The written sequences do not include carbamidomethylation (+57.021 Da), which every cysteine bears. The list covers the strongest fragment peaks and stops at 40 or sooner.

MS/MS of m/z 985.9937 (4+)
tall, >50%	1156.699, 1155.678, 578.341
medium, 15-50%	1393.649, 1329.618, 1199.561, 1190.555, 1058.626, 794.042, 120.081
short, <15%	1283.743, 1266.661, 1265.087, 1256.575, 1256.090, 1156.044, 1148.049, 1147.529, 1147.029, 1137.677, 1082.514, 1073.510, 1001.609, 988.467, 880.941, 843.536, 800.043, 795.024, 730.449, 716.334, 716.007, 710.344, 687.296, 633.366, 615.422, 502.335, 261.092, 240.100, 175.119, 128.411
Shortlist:
  LFCHEPCRPLHQLATDSTFSMEQPGGTLDLTLIR | 90%
PTMs: only the fixed ones; Elemental formula: C171H270N48O53S3; Calculated mass: 3939.9070 Da; Mass error: +9.8 ppm; Share of listed intensity explained: 78%; Bonds covered: 15 of 33; Organism: Mus musculus; Neutral mass: 3939.946 Da
Labelled peaks: y1 at 175.119; y4 at 502.335; y5 at 615.422; y6 at 730.449; y7 at 843.536; y9 at 1001.609; y10 at 1058.626; y11 at 1155.678; y11++ at 578.341; y12 at 1283.743; b5 at 687.296; b16++ at 988.467; b18++ at 1082.514; b19++ at 1156.044; b20++ at 1199.561; b20+++ at 800.043; b21++ at 1265.087; b22++ at 1329.618; b23++ at 1393.649; y11-H2O at 1137.677; y12-H2O++ at 633.366; y16-NH3++ at 880.941; b18-H2O++ at 1073.510; b19-H2O++ at 1147.029; b19-NH3++ at 1147.529; b20-H2O++ at 1190.555; b21-H2O++ at 1256.090; b21-NH3++ at 1256.575; int ME at 261.092; imm F at 120.081

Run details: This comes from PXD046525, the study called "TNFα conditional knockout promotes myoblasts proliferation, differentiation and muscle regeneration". Species of origin: Mus musculus. Conditions of this sample: material: primary myoblasts; genotype: floxed control (Tnf flox); time: 2 days differentiation; extract: nuclear protein fraction. For digestion, trypsin was used. Instrument and fragmentation method: Orbitrap Exploris 480, HCD.